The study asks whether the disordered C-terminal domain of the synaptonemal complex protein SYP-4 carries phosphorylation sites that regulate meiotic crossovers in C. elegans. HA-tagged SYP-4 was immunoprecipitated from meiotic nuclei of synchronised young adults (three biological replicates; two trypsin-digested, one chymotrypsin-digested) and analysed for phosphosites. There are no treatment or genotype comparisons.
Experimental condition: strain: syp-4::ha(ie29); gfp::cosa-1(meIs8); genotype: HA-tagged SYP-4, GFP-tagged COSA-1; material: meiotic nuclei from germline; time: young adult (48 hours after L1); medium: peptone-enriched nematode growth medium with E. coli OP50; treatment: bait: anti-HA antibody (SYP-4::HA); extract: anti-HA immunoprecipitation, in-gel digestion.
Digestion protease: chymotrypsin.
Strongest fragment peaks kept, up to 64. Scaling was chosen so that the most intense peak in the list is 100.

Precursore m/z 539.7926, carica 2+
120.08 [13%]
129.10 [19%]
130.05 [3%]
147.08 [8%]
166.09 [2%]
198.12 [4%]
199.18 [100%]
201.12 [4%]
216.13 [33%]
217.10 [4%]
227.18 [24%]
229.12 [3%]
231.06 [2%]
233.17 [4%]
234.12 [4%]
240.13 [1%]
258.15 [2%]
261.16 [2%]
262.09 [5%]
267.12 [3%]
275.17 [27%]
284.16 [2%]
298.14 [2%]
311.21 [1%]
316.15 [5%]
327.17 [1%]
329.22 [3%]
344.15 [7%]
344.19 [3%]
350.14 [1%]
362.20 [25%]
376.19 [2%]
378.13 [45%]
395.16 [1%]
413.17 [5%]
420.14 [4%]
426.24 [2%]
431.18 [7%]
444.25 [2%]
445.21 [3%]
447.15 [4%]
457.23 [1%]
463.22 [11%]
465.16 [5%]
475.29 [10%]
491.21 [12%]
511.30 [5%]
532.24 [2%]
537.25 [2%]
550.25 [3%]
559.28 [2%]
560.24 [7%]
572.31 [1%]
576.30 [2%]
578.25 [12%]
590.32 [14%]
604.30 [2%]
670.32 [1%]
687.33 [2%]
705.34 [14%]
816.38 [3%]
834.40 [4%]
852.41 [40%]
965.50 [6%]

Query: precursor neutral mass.
1077.571 Da, from (m/z − 1.00728) × 2.

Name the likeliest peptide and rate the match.
IIFDDLSKQ - 0.99

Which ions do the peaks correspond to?
120.08: F immonium | 130.05: y1-NH3 | 147.08: y1 | 198.12: int. SK-H2O | 199.18: a2 | 201.12: int. LS | 216.13: int. SK | 227.18: b2 | 229.12: int. DL | 231.06: int. DD | 233.17: int. IF-CO | 258.15: y2-NH3 | 261.16: int. IF | 275.17: y2 | 298.14: int. DLS-H2O | 311.21: int. LSK-H2O | 316.15: int. DLS | 329.22: int. LSK | 344.15: int. DDL | 344.19: y3-H2O | 362.20: y3 | 376.19: int. IFD | 378.13: int. FDD | 431.18: int. DDLS | 444.25: int. DLSK | 475.29: y4 | 491.21: int. IFDD | 572.31: y5-H2O | 576.30: a5 | 590.32: y5 | 604.30: b5 | 687.33: y6-H2O | 705.34: y6 | 834.40: y7-H2O | 852.41: y7 | 965.50: y8

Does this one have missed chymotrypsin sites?
2 missed, following F3 and L6.

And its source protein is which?
ATP synthase subunit alpha, mitochondrial (atp-1, Q9XXK1), residues 294 to 302.

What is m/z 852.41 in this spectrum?
The annotation at m/z 852.41 is y7, which stands for the last 7 residues (FDDLSKQ), charge 1+.